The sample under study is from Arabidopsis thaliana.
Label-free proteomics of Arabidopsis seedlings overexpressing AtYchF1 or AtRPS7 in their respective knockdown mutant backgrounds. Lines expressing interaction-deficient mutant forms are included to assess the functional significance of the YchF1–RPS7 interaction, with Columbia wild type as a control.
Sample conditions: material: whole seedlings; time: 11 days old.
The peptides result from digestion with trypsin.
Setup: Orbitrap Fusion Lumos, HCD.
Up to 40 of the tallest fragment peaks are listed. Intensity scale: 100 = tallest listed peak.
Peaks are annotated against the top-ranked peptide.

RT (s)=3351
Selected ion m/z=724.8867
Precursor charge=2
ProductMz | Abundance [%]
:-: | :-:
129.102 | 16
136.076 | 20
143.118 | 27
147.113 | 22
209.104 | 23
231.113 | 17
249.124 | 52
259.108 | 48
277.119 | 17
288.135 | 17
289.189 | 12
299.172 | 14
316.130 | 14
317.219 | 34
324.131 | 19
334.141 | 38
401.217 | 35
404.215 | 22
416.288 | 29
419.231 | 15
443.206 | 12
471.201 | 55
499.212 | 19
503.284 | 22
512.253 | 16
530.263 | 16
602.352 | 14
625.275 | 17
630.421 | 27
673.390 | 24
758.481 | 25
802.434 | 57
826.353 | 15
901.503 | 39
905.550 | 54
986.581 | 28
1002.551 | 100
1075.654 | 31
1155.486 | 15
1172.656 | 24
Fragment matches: y1 at 147.11, y3 at 289.19, y4 at 404.22, y5 at 503.28, y6 at 602.35, y7 at 673.39, y8 at 802.43, y9 at 901.50, y10 at 1002.55, y12 at 1172.66, b2 at 277.12, b3 at 334.14, y1-H2O at 129.10, b2-H2O at 259.11, b3-H2O at 316.13, b5-H2O at 530.26, a2 at 249.12, internal FGIT at 419.23
Sequence: EFGITVEAVVDAAK
Estimated confidence: almost certain, 99%
Formula: C65H105N15O22
Calculated monoisotopic mass: 1447.7559 Da
Precursor error: +2.1 ppm
Explained intensity: 50%
Bonds covered: 11 of 13
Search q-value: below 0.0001
Observed mass: 1447.759 Da
Order not shown by the fragments: E1-F2
Likely also present: HADFPGSNNGTGLFQTIVGLK, charge 3, m/z 725.05; its peaks: b2 at 209.10, y3 at 317.22, b3 at 324.13, y4 at 416.29, b4 at 471.20, b6 at 625.28, y6 at 630.42, y7 at 758.48, b8 at 826.35, y8 at 905.55, y10 at 1075.65, b12 at 1155.49